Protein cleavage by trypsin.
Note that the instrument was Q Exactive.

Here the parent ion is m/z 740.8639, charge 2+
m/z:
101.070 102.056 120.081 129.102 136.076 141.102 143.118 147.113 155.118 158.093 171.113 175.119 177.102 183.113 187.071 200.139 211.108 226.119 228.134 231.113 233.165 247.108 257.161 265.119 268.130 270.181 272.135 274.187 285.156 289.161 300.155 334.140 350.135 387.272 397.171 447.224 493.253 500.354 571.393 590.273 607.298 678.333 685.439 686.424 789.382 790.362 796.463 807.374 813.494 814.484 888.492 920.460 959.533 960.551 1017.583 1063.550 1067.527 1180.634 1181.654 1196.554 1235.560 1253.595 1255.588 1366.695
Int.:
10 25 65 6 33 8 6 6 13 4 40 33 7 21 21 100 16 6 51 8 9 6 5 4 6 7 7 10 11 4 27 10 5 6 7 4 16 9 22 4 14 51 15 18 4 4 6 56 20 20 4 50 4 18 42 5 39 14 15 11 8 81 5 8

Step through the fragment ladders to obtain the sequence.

Precursor (2+) at m/z 740.8639: neutral mass 1479.713 Da.

y-ion series, C-terminus onward, starting at 19.018 (water plus a proton):
y1 175.119: +156.101 = R
y2 289.161: +114.042 = N
y4 493.253: +204.092 = maybe F + G; order not shown
y5 607.298: +114.045 = N
y6 678.333: +71.035 = A
y7 807.374: +129.041 = E
y8 920.460: +113.086 = L/I
y9 1067.527: +147.067 = F
y ion 1253.595: +186.068 = maybe W, or A + D, or E + G; order not shown
From the final y ion to the full peptide (MH+): 227.13 = maybe A + R, or L/I + N, or Q + V; order not shown

b ladder from the N-terminus, baseline proton = 1.007:
b2 228.134: +227.127 = maybe A + R, or L/I + N, or Q + V; order not shown
b3 285.156: +57.022 = G

b 285.156 plus y 1067.527 differs from the neutral mass plus two protons by 129.04 = E

Reading, N- to C-terminus: [gap 227.127]GEFLEAN[gap 204.092]NR (unresolved stretches are given as masses). Any L could be I.

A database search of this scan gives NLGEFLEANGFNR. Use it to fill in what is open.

NL accounts for the 227.127 gap (calc. 227.127).
GF accounts for the 204.092 gap (calc. 204.090).
Total: 1479.711 Da calculated, 1479.713 Da from the precursor.

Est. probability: 0.99
Fragment assignments: imm. E 102.056, imm. F 120.081, y1-NH3 158.093, y1 175.119, int. GE 187.071, a2 200.139, b2-NH3 211.108, b2 228.134, a3 257.161, b3-NH3 268.130, y2-NH3 272.135, b3 285.156, y2 289.161, int. GEF 334.140, b4-NH3 397.171, int. LGEF 447.224, y4 493.253, y5-NH3 590.273, y5 607.298, y6 678.333, y7 807.374, y8 920.460, y9 1067.527, y11 1253.595
Likely also present: LGEYGFQNALIVR (2+, m/z 740.40): b2 171.113, y2 274.187, b3 300.155, y3 387.272, y4 500.354, y5 571.393, y6 685.439, y7 813.494, y9 1017.583